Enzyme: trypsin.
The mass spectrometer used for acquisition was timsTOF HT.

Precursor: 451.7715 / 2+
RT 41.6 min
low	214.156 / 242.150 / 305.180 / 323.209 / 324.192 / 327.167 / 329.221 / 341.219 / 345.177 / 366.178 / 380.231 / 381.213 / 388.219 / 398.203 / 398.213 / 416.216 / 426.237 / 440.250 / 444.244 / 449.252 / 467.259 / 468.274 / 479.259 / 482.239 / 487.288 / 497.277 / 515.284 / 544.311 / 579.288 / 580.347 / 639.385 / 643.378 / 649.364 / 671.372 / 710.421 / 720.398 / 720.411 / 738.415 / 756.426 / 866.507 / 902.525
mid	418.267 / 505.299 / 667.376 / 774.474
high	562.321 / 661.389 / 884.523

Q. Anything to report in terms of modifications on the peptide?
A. No reportable modification.

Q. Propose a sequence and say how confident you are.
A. QLVGSLSAK
How sure: 0.99
Other contenders: none in contention

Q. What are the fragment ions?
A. 214.16 a2; 242.15 b2; 305.18 y3; 323.21 b3-18; 324.19 b3-17; 341.22 b3; 345.18 int GSLS; 380.23 b4-18; 381.21 b4-17; 418.27 y4; 467.26 b5-18; 487.29 y5-18; 505.30 y5; 544.31 y6-18; 562.32 y6; 580.35 b6-18; 643.38 y7-18; 661.39 y7; 667.38 b7-18; 738.42 b8-18; 756.43 b8; 774.47 y8

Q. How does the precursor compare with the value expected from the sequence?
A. m/z calculated: 451.7689. Resulting error: +5.7 ppm.

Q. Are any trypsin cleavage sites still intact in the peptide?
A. There are none.